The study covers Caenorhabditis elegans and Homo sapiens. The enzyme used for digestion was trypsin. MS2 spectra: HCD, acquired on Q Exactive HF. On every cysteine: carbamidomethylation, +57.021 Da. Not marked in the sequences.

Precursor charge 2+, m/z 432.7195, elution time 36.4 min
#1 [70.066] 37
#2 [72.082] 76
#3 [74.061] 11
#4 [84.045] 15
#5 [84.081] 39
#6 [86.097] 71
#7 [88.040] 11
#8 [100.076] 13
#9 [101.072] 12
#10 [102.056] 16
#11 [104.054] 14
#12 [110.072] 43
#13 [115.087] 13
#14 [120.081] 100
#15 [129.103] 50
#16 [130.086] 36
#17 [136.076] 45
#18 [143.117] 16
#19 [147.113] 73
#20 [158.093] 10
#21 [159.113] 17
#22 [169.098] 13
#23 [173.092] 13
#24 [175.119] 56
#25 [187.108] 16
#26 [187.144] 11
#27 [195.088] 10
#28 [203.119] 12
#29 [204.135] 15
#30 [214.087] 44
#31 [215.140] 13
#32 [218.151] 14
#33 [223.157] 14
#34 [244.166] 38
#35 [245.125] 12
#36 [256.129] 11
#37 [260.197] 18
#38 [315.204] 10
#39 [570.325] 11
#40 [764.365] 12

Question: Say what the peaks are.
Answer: immonium P 70.07; immonium K-NH3 84.08; immonium M 104.05; immonium F 120.08; y1-H2O 129.10; y1-NH3 130.09; y1 147.11; y2 244.17; int SPA 256.13; y3 315.20; y6 570.33

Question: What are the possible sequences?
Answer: FM[+15.9949]SPAAPK (confidence 99%)

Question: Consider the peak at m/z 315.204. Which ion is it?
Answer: The ion y3 accounts for m/z 315.204: the last 3 residues (APK), charge 1+.

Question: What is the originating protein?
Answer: DNA topoisomerase 2 top-2 (top-2, Q23670, Caenorhabditis elegans), residues 1321 to 1328.

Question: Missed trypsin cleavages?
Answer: Missed sites: 0.

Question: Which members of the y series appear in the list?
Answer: y1, y2, y3 and y6.